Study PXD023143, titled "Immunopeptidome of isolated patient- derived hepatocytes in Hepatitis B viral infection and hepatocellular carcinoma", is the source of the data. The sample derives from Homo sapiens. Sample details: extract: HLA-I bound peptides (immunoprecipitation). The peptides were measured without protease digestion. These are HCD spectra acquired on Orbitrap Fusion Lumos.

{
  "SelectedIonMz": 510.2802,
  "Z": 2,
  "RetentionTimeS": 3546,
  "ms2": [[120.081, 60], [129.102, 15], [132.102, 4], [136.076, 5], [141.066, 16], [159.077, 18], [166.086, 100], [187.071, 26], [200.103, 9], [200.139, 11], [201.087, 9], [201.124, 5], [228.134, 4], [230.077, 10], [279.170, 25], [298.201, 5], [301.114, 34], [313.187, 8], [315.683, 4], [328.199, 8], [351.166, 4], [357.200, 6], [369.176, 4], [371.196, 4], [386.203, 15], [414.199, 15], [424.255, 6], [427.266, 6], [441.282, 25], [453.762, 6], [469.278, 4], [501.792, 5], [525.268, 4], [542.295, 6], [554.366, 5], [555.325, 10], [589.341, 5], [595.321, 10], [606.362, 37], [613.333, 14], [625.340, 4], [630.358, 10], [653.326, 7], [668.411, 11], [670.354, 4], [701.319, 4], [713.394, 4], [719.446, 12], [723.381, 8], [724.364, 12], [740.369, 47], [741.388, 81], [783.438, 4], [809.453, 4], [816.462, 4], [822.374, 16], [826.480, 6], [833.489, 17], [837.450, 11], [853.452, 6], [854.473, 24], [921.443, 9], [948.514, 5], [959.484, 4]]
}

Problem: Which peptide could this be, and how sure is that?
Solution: ADNIKAQLF
Conf.: 99%

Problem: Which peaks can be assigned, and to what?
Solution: 120.081 immonium F; 159.077 a2; 166.086 y1; 187.071 b2; 200.103 internal-AQ; 200.139 internal-KA; 228.134 internal-NI; 230.077 internal-DN; 279.170 y2; 301.114 b3; 313.187 internal-AQL; 328.199 internal-KAQ; 371.196 b7++; 386.203 a4; 414.199 b4; 427.266 internal-NIKA; 441.282 internal-IKAQ; 525.268 b5-NH3; 542.295 b5; 589.341 y5-NH3; 595.321 b6-H2O; 606.362 y5; 613.333 b6; 713.394 a7; 719.446 y6; 723.381 b7-H2O; 724.364 b7-NH3; 741.388 b7; 816.462 y7-NH3; 826.480 a8; 833.489 y7; 837.450 b8-NH3; 854.473 b8; 948.514 y8